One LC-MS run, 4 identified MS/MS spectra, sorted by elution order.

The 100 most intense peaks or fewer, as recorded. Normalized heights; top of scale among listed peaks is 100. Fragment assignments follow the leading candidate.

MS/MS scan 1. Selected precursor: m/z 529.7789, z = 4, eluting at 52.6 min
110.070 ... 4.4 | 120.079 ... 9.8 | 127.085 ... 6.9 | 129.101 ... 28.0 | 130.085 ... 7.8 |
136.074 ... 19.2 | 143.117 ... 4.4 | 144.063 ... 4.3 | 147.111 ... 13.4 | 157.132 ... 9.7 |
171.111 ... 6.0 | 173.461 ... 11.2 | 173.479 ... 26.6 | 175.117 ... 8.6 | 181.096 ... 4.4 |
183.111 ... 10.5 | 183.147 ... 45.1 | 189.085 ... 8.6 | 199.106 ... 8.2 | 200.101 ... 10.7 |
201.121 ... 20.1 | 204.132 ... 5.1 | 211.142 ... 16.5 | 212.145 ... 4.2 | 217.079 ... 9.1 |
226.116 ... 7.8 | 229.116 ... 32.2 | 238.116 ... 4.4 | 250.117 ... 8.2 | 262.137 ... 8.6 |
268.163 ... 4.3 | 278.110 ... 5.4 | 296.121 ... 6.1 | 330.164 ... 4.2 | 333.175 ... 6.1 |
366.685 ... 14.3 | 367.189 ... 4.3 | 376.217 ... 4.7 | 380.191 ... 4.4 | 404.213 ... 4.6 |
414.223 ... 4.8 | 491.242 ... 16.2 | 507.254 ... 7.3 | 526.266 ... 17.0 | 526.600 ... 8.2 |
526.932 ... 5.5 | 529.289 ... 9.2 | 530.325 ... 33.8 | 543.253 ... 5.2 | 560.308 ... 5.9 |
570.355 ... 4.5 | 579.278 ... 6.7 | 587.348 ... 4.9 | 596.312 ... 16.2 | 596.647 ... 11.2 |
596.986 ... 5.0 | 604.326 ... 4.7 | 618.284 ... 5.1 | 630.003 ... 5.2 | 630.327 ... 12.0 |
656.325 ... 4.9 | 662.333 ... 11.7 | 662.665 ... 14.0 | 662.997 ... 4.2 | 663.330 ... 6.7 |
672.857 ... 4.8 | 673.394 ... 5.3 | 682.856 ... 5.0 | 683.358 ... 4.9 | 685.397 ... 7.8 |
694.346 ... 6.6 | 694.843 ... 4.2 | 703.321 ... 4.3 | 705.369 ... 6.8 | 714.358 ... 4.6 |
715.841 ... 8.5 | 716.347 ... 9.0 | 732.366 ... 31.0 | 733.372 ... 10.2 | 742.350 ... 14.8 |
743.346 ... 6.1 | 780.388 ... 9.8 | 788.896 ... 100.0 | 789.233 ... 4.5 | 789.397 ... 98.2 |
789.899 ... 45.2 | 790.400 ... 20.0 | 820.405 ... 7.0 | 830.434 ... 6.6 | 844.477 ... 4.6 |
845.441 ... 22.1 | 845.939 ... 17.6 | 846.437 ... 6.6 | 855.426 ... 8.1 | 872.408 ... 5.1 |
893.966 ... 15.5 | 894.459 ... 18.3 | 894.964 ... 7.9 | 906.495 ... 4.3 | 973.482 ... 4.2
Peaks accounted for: 129.101 [y1-H2O]; 130.085 [y1-NH3]; 136.074 [imm Y]; 147.111 [y1]; 201.121 [a2]; 229.116 [b2]; 262.137 [y2]; 330.164 [b3]; 333.175 [y3]; 404.213 [y4]; 491.242 [y5]; 526.266 [y14 3+]; 526.600 [y14 3+ M+1]; 526.932 [y14 3+ M+2]; 596.312 [y16 3+]; 596.647 [y16 3+ M+1]; 596.986 [y16 3+ M+2]; 604.326 [y6]; 630.003 [y17 3+]; 682.856 [y12 2+]; 683.358 [y12 2+ M+1]; 705.369 [y7]; 780.388 [y14-NH3 2+]; 788.896 [y14 2+]; 789.397 [y14 2+ M+1]; 789.899 [y14 2+ M+2]; 790.400 [y14 2+ M+3]; 820.405 [y8]; 845.441 [y15 2+]; 845.939 [y15 2+ M+1]; 846.437 [y15 2+ M+2]; 893.966 [y16 2+]
Proposed peptide: LDTPLPDRPYKDTLSAADK
Match probability: 99%
Likely interfering peptide: AQIEHYIPQMTAGK, 3+, precursor 529.60. Ions: 200.101 [b2]; 204.132 [y2]; 376.217 [y4]; 507.254 [y5]; 732.366 [y7]; 742.350 [b6]; 855.426 [b7]

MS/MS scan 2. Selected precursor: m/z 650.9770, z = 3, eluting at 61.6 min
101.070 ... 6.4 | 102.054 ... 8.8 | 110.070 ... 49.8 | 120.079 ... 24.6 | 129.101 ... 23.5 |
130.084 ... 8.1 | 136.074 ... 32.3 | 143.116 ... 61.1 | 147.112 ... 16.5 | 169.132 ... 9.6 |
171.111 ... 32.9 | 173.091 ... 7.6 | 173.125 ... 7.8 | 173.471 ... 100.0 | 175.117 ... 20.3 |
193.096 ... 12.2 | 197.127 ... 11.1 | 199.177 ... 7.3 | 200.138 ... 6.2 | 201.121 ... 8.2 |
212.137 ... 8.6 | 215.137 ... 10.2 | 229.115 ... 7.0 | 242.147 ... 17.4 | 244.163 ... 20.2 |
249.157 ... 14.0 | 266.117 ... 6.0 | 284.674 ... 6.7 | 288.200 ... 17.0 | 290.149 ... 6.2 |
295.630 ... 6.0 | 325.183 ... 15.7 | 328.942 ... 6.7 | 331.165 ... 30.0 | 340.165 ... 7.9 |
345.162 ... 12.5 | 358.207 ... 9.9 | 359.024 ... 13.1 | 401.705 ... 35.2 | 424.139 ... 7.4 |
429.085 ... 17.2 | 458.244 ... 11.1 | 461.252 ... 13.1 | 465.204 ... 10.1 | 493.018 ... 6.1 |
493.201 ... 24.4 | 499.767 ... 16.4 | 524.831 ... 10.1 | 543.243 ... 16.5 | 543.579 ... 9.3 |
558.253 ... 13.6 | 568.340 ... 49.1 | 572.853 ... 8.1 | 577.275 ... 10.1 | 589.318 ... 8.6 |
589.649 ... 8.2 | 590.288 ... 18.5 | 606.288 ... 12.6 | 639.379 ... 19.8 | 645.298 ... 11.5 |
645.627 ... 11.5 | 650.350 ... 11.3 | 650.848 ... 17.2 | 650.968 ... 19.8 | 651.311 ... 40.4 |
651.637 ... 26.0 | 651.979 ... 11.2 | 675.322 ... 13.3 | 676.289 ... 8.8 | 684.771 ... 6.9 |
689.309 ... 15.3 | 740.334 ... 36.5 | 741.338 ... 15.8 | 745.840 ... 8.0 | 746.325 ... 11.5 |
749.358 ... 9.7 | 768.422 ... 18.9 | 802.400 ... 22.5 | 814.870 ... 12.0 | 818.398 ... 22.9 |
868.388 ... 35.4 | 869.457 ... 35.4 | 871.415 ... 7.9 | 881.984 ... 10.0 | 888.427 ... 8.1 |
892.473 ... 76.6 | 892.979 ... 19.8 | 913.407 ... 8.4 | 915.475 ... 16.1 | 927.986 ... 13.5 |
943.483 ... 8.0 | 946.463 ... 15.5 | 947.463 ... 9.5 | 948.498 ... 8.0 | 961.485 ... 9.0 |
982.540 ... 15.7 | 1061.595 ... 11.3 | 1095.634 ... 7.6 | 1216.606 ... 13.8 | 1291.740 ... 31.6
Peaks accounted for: 101.070 [imm Q]; 102.054 [imm E]; 110.070 [imm H]; 136.074 [imm Y]; 175.117 [y1]; 197.127 [a2]; 288.200 [y2]; 461.252 [b4]; 543.243 [y12 3+]; 543.579 [y12 3+ M+1]; 558.253 [y8-H2O 2+]; 577.275 [y4]; 590.288 [b5]; 606.288 [b10 2+]; 645.298 [p-NH3 3+]; 645.627 [p-NH3 3+ M+1]; 650.968 [p 3+]; 740.334 [y5]; 741.338 [y5 M+1]; 745.840 [y11 2+]; 818.398 [b7]; 868.388 [y6]; 946.463 [b8]; 947.463 [b8 M+1]
Proposed peptide: [Gln->pyro-Glu]-QLVHELDQHQYC[Carbamidomethyl]ELR
Match probability: 99%

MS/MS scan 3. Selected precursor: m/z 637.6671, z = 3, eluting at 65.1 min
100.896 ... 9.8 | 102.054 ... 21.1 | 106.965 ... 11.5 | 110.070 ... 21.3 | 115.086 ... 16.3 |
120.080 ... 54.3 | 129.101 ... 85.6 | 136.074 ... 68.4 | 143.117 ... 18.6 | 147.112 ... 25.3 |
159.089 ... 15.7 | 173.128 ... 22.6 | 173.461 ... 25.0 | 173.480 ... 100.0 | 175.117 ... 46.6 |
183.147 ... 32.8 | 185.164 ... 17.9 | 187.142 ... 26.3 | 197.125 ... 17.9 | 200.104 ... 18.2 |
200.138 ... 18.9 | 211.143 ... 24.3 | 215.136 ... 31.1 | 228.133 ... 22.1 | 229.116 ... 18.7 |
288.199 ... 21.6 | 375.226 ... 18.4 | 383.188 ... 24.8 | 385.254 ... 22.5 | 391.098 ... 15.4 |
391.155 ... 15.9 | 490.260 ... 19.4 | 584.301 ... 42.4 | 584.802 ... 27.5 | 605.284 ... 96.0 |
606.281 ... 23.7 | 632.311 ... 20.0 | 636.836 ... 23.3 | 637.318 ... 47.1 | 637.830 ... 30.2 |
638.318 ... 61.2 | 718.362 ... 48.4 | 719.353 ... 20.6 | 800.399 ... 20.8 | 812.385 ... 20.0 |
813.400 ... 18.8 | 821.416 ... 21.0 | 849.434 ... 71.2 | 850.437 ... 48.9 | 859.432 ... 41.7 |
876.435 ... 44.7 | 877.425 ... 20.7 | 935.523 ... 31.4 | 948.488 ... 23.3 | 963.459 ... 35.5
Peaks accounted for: 102.054 [imm E]; 110.070 [imm H]; 175.117 [y1]; 288.199 [y2]; 375.226 [y3]; 490.260 [y4]; 605.284 [y5]; 718.362 [y6]; 812.385 [b16 2+]; 849.434 [b8]; 850.437 [b8 M+1]; 876.435 [y8]; 963.459 [y9]
Proposed peptide: ILHLEGGEVSGTIDDSIR
Match probability: 90%

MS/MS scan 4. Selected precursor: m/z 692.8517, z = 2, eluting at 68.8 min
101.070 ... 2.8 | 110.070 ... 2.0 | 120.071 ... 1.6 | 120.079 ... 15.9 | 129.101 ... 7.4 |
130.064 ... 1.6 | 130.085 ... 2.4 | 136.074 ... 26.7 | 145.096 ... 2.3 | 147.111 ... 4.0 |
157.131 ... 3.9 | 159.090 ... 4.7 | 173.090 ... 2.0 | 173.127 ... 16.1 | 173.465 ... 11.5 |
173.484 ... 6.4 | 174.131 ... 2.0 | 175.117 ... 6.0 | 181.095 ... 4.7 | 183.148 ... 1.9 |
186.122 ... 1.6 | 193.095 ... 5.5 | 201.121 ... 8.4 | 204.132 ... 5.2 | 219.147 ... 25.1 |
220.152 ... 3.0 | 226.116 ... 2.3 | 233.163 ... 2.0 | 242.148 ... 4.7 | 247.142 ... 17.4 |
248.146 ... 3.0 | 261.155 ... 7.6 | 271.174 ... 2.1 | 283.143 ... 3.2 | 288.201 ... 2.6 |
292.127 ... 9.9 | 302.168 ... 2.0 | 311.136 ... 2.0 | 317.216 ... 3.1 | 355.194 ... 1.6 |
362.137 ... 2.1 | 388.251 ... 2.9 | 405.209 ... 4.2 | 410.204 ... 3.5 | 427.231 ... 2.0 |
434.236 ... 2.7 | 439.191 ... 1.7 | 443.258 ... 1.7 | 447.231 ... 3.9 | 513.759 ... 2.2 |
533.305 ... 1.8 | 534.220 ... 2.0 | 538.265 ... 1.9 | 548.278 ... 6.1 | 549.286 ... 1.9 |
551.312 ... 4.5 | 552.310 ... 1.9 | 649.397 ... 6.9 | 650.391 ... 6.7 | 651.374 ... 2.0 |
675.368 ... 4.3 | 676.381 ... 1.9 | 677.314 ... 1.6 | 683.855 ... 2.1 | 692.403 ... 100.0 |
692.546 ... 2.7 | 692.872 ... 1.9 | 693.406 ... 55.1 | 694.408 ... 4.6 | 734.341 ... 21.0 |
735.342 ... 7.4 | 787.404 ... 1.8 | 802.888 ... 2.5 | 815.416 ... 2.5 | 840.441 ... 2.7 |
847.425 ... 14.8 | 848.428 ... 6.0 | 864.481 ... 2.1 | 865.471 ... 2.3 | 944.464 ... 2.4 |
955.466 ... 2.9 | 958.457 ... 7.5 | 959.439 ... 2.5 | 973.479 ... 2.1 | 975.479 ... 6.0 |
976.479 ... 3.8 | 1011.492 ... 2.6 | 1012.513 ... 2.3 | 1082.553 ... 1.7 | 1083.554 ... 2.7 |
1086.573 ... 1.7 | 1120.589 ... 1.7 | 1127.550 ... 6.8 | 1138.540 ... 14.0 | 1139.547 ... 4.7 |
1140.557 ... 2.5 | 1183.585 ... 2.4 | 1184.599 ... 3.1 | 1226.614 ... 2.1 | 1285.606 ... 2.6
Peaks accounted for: 101.070 [imm Q]; 120.079 [imm F]; 129.101 [y1-H2O]; 130.085 [y1-NH3]; 136.074 [imm Y]; 147.111 [y1]; 159.090 [imm W]; 219.147 [a2]; 220.152 [a2 M+1]; 242.148 [int(QI)]; 247.142 [b2]; 248.146 [b2 M+1]; 261.155 [y2]; 283.143 [int(FY-CO)]; 292.127 [int(YQ)]; 311.136 [int(FY)]; 405.209 [int(YQI)]; 410.204 [b3]; 439.191 [int(FYQ)]; 447.231 [y3]; 538.265 [b4]; 548.278 [y4]; 549.286 [y4 M+1]; 677.314 [y5]; 734.341 [y6]; 735.342 [y6 M+1]; 847.425 [y7]; 848.428 [y7 M+1]; 958.457 [y8-NH3]; 975.479 [y8]; 976.479 [y8 M+1]; 1138.540 [y9]; 1139.547 [y9 M+1]; 1140.557 [y9 M+2]; 1285.606 [y10]
Proposed peptide: VFYQIGETWNK
Match probability: 99%

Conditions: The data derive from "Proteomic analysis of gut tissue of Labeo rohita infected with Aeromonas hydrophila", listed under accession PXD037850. The sample comes from Labeo rohita. Digestion was done with trypsin. Note that the data were acquired on Orbitrap Fusion with HCD fragmentation.